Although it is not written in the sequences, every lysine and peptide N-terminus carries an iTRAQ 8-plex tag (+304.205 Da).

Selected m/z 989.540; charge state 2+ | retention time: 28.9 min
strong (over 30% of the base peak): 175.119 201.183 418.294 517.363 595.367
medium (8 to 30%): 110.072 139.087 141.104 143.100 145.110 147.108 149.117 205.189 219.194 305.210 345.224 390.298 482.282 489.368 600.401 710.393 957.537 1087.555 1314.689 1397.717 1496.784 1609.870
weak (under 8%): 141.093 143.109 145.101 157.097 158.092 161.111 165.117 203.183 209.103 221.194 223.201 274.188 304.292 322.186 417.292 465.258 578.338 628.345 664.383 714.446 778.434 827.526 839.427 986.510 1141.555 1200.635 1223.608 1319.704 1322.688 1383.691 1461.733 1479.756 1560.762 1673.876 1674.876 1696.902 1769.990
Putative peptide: LVM[Oxidation]NLTFEDIHAVR
Reliability: 0.99
Modifications: oxidation on M3 | Calculated monoisotopic mass: 1977.0660 Da | Cleavages seen: 13 of 13 | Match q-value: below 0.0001 | Organism: Acanthochromis polyacanthus | Precursor neutral mass: 1977.065 Da
Peak annotations:
110.072  immonium H
158.092  y1-NH3
175.119  y1
209.103  int(HA)
274.188  y2
305.210  tag ion
322.186  int(IHA)
345.224  y3
390.298  a1
418.294  b1
465.258  y4-NH3
482.282  y4
489.368  a2
517.363  b2
578.338  y5-NH3
595.367  y5
600.401  b3-CH4SO
710.393  y6
714.446  b4-CH4SO
778.434  b4
827.526  b5-CH4SO
839.427  y7
957.537  precursor-CH4SO++
986.510  y8
1087.555  y9
1200.635  y10
1314.689  y11
1383.691  b9
1397.717  y12-CH4SO
1461.733  y12
1479.756  b10-NH3
1496.784  b10
1560.762  y13

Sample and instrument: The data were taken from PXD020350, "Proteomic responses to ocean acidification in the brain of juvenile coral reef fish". The biological source of the sample is Acanthochromis polyacanthus. Experimental condition: material: whole brain; time: juvenile, 5 weeks old; extract: protein, tryptic peptides, SCX fractionated; mixed channels: control and elevated CO2 (short-term, long-term, inter-generational) for sensitive and tolerant parental phenotypes. The enzyme used for digestion was trypsin. Which instrument? Q Exactive HF.